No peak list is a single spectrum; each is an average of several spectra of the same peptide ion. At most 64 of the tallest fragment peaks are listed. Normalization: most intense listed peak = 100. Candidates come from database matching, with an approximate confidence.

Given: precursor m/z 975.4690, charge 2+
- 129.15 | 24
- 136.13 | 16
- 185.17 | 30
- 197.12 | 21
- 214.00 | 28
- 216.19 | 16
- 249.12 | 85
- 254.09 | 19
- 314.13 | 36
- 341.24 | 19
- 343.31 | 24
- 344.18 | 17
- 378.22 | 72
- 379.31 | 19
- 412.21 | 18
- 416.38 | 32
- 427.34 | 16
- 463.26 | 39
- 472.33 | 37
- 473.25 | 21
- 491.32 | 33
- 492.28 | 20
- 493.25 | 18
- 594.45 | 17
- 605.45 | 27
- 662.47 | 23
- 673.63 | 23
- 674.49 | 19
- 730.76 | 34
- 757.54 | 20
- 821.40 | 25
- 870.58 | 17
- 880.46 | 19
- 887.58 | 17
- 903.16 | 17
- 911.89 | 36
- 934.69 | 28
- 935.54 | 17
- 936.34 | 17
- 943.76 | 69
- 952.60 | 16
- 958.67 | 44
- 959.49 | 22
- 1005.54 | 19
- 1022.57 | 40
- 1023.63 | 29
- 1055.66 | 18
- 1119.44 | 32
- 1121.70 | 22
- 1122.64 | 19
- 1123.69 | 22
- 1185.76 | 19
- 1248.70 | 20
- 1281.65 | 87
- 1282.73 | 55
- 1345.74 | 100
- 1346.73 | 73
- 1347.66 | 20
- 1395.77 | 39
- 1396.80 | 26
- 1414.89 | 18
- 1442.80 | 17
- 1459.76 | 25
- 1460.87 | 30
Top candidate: TM[Oxidation]EINPENAIM[Oxidation]EELRK (0.99)
Chemical formula: C80H136N22O30S2; Calculated monoisotopic mass: 1948.9234 Da; Intensity explained: 39%; Cleavages seen: 10 of 15
Peak annotations: 416.38 y3 +LRK, 674.49 y5 +EE, 821.40 y6 +M[Oxidation], 934.69 y7 +I, 1005.54 y8 +A, 1248.70 y10 +EN, 1345.74 y11 +P, 673.63 y11^2+, 1459.76 y12 +N, 730.76 y12^2+, 249.12 b2 +TM[Oxidation], 378.22 b3 +E, 491.32 b4 +I, 605.45 b5 +N, 129.15 y1-H2O, 1442.80 y12-NH3, 463.26 a4, 379.31 b3 isotope, 935.54 y7 isotope, 1346.73 y11 isotope

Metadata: The sample was prepared from Zea mays. Fragmentation = HCD. Fragment masses are of low resolution, good to about 0.5 m/z.